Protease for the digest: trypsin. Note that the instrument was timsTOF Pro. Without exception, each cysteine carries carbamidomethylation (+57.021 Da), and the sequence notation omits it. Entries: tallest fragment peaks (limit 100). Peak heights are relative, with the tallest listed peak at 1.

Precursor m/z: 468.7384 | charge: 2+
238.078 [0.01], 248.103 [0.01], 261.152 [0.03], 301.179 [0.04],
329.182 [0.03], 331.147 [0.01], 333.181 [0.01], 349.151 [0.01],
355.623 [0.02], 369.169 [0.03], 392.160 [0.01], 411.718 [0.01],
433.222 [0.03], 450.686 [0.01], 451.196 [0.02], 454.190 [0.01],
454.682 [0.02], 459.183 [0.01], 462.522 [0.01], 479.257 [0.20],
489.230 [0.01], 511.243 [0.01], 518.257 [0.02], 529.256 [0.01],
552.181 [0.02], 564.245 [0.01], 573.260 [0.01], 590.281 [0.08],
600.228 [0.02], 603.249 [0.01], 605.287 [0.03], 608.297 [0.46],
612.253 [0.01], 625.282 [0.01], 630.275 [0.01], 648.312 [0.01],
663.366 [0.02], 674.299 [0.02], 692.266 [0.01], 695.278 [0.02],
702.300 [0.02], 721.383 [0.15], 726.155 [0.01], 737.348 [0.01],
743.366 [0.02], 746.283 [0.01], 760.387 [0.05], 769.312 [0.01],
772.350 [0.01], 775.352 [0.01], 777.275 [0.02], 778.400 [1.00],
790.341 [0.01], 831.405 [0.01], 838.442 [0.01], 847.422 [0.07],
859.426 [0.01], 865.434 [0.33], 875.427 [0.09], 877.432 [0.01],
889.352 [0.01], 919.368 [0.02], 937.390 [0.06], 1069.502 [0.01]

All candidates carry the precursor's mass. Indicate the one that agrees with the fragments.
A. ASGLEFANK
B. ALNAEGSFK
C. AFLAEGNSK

A

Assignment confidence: very strong, 99%
What each peak is:
| m/z | ion |
|---|---|
| 261.152 | y2 |
| 329.182 | b4 |
| 433.222 | y8^2 |
| 479.257 | y4 |
| 590.281 | y5-H2O |
| 605.287 | b6 |
| 608.297 | y5 |
| 721.383 | y6 |
| 760.387 | y7-H2O |
| 772.350 | b8-H2O |
| 778.400 | y7 |
| 847.422 | y8-H2O |
| 865.434 | y8 |